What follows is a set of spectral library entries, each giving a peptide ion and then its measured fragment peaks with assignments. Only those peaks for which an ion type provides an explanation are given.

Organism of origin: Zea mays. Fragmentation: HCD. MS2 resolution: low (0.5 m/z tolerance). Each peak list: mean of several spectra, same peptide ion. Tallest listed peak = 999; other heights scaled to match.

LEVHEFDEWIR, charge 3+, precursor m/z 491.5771
243.17 142 b2
288.24 315 y2
457.33 93 y3-17
474.37 535 y3
479.33 88 b4
557.46 138 y8-18^2+
566.48 885 y8^2+
585.42 242 y4-18
603.42 614 y4
604.42 125 y4 isotope
608.38 110 b5
615.95 152 y9^2+
671.52 250 y10-18^2+
680.49 103 y10^2+
700.47 29 y5-18
718.46 396 y5
719.42 83 y5 isotope
847.50 70 y6-18
865.52 718 y6
866.49 229 y6 isotope
976.56 184 y7-18
994.55 999 y7
995.55 326 y7 isotope
999.48 47 b8
1131.62 125 y8
1132.62 59 y8 isotope
Confidence in the match: 99%

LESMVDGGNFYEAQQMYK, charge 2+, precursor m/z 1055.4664
147.13 198 y1
215.20 301 a2
243.16 504 b2
310.26 313 y2
312.24 564 b3-18
330.25 999 b3
433.23 240 a4
441.33 331 y3
443.28 224 b4-18
461.25 146 b4
551.35 180 y4-18
552.32 262 y4-17
569.42 324 y4
679.37 158 y5-18
680.44 211 y5-17
697.43 305 y5
751.37 214 y6-17
768.46 766 y6
769.47 172 y6 isotope
897.47 482 y7
898.44 217 y7 isotope
1046.62 224 precursor-18^2+
1060.51 605 y8
1061.55 182 y8 isotope
1207.67 396 y9
1208.72 149 y9 isotope
1321.74 150 y10
1378.79 157 y11
1435.73 671 y12
1436.63 198 y12 isotope
1550.76 987 y13
1551.75 350 y13 isotope
1649.84 243 y14
Confidence in the match: 99%

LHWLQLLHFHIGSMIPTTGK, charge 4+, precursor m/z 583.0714
204.15 150 y2
251.11 632 b2
305.18 279 y3
437.16 237 b3
485.19 175 y5-18
503.26 999 y5
504.24 268 y5 isotope
528.52 172 b13^3+
663.54 280 b10^2+
678.37 109 b5
783.14 340 b13-18^2+
791.63 245 b6 or b13^2+
834.53 56 y8
890.43 45 y16^2+
891.39 108 y9
904.51 67 b7
1188.63 74 b9
Confidence in the match: 99%

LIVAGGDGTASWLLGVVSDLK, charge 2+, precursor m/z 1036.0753
147.16 125 y1
199.22 791 a2
227.27 999 b2
242.23 101 y2-18
260.25 294 y2
326.29 374 b3
369.33 147 a4
375.29 106 y3
397.34 118 b4
454.31 75 b5
462.33 367 y4
463.38 93 y4 isotope
543.42 89 y5-18
561.44 498 y5
562.42 135 y5 isotope
660.52 133 y6
717.55 760 y7
718.52 303 y7 isotope
830.61 529 y8
831.58 221 y8 isotope
943.68 415 y9
944.67 207 y9 isotope
1129.72 328 y10
1130.74 192 y10 isotope
1216.76 460 y11
1217.77 334 y11 isotope
1287.80 321 y12
1288.80 267 y12 isotope
1388.86 114 y13
1389.88 83 y13 isotope
1445.89 233 y14
1446.90 200 y14 isotope
1560.91 81 y15
1561.95 74 y15 isotope
1617.97 154 y16
1618.99 142 y16 isotope
1674.97 309 y17
1675.98 282 y17 isotope
1745.92 202 y18
1746.92 172 y18 isotope
Confidence in the match: 99%